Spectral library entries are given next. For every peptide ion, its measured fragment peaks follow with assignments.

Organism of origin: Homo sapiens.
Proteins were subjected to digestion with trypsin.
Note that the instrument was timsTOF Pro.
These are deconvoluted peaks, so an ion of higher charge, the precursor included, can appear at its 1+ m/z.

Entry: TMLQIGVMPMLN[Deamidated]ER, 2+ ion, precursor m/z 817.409
233.093 25% b2,
242.150 13% int(LQ),
310.210 10%,
346.178 23% b3,
363.207 11%,
474.237 55% b4,
552.287 10%,
560.330 10%,
587.324 18% b5,
592.755 10%,
635.813 17% y11-H2O++,
647.018 10%,
695.847 14%,
711.297 10%,
726.380 10% b7-NH3,
743.410 28% b7,
760.368 97% y6,
810.979 10%,
819.391 11%,
882.982 13%,
891.411 95% y7,
941.778 16%,
949.778 10%,
990.485 19% y8,
991.471 17%,
1009.469 10%,
1010.214 11%,
1047.502 100% y9,
1048.492 50%,
1107.467 11%,
1129.261 14%,
1129.574 12%,
1129.946 10%,
1130.598 12%,
1160.588 46% y10,
1162.566 13%,
1173.043 10%,
1179.989 10%,
1289.647 26%,
1634.809 25%
ID confidence: 85%

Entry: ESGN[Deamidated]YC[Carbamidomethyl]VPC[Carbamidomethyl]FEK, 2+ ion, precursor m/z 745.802
251.095 5%,
270.106 2%,
325.113 7%,
454.144 3%,
461.145 3%,
506.186 12%,
532.230 2%,
533.197 3%,
536.201 3%,
552.186 3% b5,
554.219 3%,
583.252 7% y4,
585.191 4%,
595.219 6%,
604.215 3%,
621.222 4%,
630.298 5%,
680.308 100% y5,
683.304 2%,
690.362 3%,
692.344 3%,
694.211 9% b6-H2O,
712.218 3% b6,
736.336 4%,
766.280 3%,
779.380 23% y6,
793.277 6% b7-H2O,
811.291 5% b7,
840.363 3%,
878.415 4%,
915.453 3%,
922.124 4%,
940.405 15%,
985.707 3%,
1094.587 7%,
1102.481 6% y8,
1274.531 6% y10,
1488.672 5%,
1491.586 6%,
1491.664 10%
ID confidence: 98%